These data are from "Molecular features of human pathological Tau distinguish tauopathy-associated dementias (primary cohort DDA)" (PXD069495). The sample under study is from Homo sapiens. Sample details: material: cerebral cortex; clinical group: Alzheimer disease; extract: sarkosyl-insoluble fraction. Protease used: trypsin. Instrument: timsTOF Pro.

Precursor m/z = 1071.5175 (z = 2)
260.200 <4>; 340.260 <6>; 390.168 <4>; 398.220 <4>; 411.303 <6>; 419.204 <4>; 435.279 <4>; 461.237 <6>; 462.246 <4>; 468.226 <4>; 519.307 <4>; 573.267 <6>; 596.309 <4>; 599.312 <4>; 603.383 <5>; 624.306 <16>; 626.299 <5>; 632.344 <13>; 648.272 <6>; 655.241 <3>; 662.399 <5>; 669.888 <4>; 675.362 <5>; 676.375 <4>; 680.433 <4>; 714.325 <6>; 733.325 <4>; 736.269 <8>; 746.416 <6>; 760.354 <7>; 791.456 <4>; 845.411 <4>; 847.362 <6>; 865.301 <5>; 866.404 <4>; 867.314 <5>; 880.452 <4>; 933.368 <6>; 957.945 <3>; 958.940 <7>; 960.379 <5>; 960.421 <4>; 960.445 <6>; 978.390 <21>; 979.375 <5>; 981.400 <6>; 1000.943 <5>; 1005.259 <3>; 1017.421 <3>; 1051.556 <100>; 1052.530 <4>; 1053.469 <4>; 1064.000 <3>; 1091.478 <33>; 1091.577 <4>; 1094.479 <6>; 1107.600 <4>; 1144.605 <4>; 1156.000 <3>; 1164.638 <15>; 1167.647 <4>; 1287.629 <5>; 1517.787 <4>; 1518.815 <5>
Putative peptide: IMDSC[+71.0371]DELIPEYLNFIR
Probability: 0.85
Competing matches: anything else [0.15]
PTMs: propionamide on C5
Molecular formula: C95H148N22O30S2
Error: +1.5 ppm
Explained intensity: 43%
Cleavages seen: 6 of 16
Protein: Heat shock protein HSP 90-beta (HSP90AB1, P08238)
Organism: Homo sapiens
Precursor neutral mass: 2141.020 Da
Explained peaks:
260.200 <4> <?>; 340.260 <6> <?>; 390.168 <4> <int. PEY>; 398.220 <4> <?>; 411.303 <6> <?>; 419.204 <4> <?>; 435.279 <4> <y3>; 461.237 <6> <?>; 462.246 <4> <?>; 468.226 <4> <?>; 519.307 <4> <?>; 573.267 <6> <?>; 596.309 <4> <?>; 599.312 <4> <?>; 603.383 <5> <?>; 624.306 <16> <?>; 626.299 <5> <?>; 632.344 <13> <?>; 648.272 <6> <?>; 655.241 <3> <?>; 662.399 <5> <y5>; 669.888 <4> <?>; 675.362 <5> <?>; 676.375 <4> <?>; 680.433 <4> <?>; 714.325 <6> <?>; 733.325 <4> <?>; 736.269 <8> <b6>; 746.416 <6> <?>; 760.354 <7> <?>; 791.456 <4> <?>; 845.411 <4> <?>; 847.362 <6> <?>; 865.301 <5> <b7>; 866.404 <4> <?>; 867.314 <5> <?>; 880.452 <4> <?>; 933.368 <6> <?>; 957.945 <3> <?>; 958.940 <7> <?>; 960.379 <5> <b8-H2O>; 960.421 <4> <?>; 960.445 <6> <?>; 978.390 <21> <b8>; 979.375 <5> <?>; 981.400 <6> <?>; 1000.943 <5> <?>; 1005.259 <3> <?>; 1017.421 <3> <?>; 1051.556 <100> <y8>; 1052.530 <4> <?>; 1053.469 <4> <?>; 1064.000 <3> <?>; 1091.478 <33> <b9>; 1091.577 <4> <?>; 1094.479 <6> <?>; 1107.600 <4> <?>; 1144.605 <4> <?>; 1156.000 <3> <?>; 1164.638 <15> <y9>; 1167.647 <4> <?>; 1287.629 <5> <?>; 1517.787 <4> <?>; 1518.815 <5> <?>